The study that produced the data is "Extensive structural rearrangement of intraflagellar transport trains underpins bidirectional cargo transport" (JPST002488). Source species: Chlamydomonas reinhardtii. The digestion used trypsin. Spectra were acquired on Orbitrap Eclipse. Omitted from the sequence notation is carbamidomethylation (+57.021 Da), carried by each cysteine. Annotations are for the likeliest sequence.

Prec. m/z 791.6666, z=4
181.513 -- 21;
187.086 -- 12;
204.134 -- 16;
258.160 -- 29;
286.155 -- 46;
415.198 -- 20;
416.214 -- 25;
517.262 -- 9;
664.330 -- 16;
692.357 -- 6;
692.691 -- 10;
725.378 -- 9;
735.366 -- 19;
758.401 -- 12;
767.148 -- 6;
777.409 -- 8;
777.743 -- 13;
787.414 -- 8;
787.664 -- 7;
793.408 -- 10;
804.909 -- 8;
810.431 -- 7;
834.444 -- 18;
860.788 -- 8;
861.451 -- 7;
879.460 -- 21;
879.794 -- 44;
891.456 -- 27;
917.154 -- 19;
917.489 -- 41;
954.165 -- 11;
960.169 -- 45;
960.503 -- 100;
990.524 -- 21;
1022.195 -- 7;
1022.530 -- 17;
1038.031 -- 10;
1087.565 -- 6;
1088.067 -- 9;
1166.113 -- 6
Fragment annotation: 204.134 y2 | 416.214 y4 | 517.262 y5 | 664.330 y6 | 735.366 y7 | 891.456 y9 | 990.524 y10 | 804.909 y16²⁺ | 861.451 y17²⁺ | 879.460 y26³⁺ | 917.154 y27³⁺ | 960.169 y28³⁺ | 1022.195 y29³⁺ | 286.155 b2 | 415.198 b3 | 1038.031 b19²⁺ | 692.357 b19³⁺ | 1087.565 b20²⁺ | 725.378 b20³⁺ | 758.401 b21³⁺ | 777.409 b22³⁺ | 810.431 b23³⁺ | 960.503 b18-H2O²⁺ | 258.160 a2 | 787.414 p-NH3⁴⁺ | 692.691 b19³⁺ isotope | 777.743 b22³⁺ isotope | 787.664 p-NH3⁴⁺ isotope | 879.794 y26³⁺ isotope | 917.489 y27³⁺ isotope | 1022.530 y29³⁺ isotope | 1088.067 b20²⁺ isotope
Possible sequences: {"VWELGTGELKDTLIGHTSHVVGVAFTPDGK": 0.99}
Modified residues: none; Calculated mass: 3162.6350 Da; Mass error: +0.7 ppm; Bond coverage: 15 of 29; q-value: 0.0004